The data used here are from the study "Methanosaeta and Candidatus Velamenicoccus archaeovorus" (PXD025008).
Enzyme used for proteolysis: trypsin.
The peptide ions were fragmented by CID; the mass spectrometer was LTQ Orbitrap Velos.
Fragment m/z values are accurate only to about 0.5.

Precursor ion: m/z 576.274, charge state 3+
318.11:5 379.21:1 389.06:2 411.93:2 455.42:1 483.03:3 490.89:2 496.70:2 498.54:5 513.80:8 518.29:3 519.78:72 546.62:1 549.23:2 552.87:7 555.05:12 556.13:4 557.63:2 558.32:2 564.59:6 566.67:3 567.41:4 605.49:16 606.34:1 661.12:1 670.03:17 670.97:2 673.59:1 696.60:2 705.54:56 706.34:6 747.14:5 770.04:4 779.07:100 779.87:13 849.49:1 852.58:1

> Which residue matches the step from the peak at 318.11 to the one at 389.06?
The gap is 70.95, which matches alanine (A), residue mass 71.04.

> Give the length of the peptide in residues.
It has 16 residues.

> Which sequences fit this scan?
{"AVM(+15.99)AETQASSLKDM(+15.99)GR": "99%"}

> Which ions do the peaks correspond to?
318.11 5 b(3)
379.21 1 n/a
389.06 2 b(4)
411.93 2 n/a
455.42 1 n/a
483.03 3 n/a
490.89 2 y(9)^2
496.70 2 n/a
498.54 5 n/a
513.80 8 n/a
518.29 3 b(5)
519.78 72 y(14)^3
546.62 1 n/a
549.23 2 n/a
552.87 7 n/a
555.05 12 y(10)^2
556.13 4 n/a
557.63 2 n/a
558.32 2 n/a
564.59 6 n/a
566.67 3 n/a
567.41 4 n/a
605.49 16 y(11)^2
606.34 1 n/a
661.12 1 n/a
670.03 17 y(12)^2
670.97 2 n/a
673.59 1 n/a
696.60 2 n/a
705.54 56 y(13)^2
706.34 6 n/a
747.14 5 b(7)
770.04 4 n/a
779.07 100 y(14)^2
779.87 13 n/a
849.49 1 n/a
852.58 1 n/a